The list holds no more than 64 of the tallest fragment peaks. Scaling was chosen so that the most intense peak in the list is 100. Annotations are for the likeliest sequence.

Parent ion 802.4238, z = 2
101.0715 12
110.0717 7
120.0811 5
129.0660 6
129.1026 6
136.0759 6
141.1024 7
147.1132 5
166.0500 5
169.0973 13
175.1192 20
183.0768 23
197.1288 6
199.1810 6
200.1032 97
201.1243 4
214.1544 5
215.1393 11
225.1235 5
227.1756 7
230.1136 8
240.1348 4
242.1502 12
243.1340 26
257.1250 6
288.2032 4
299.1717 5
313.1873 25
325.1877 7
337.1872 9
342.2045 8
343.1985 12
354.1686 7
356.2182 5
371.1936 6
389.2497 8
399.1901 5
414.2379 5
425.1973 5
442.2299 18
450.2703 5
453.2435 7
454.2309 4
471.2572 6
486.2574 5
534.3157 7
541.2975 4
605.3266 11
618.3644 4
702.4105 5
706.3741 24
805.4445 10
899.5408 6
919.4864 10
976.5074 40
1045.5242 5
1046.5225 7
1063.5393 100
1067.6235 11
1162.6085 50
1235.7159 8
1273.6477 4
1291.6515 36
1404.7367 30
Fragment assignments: y1+ (175.1192); y2+ (288.2032); y3+ (389.2497); y5+ (605.3266); y6+ (706.3741); y7+ (805.4445); y8+ (919.4864); y9+ (976.5074); y10+ (1063.5393); y11+ (1162.6085); y12+ (1291.6515); y13+ (1404.7367); b2+ (200.1032); b3+ (313.1873); b4+ (442.2299); b5+ (541.2975); y10-H2O+ (1045.5242); y10-NH3+ (1046.5225); y12-H2O+ (1273.6477); b2-NH3+ (183.0768); a4+ (414.2379); internal-TL-H2O (197.1288); internal-VT (201.1243); internal-QL-CO (214.1544); internal-TL (215.1393); internal-LE-H2O (225.1235); internal-QL (242.1502); internal-LE (243.1340); internal-LEV (342.2045); internal-QLE (371.1936); imm. Q (101.0715)
Candidate: AQLEVSGNVTSETLR
P(correct): 99%
Other contenders: -
Modified residues: none; Calculated mass: 1602.8213 Da; Precursor mass error: +7.3 ppm; Backbone bonds with an ion: 12 of 14; Residues whose order the peaks leave open: A1-Q2, S11-E12

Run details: Digested with trypsin. MS/MS acquired on Q Exactive.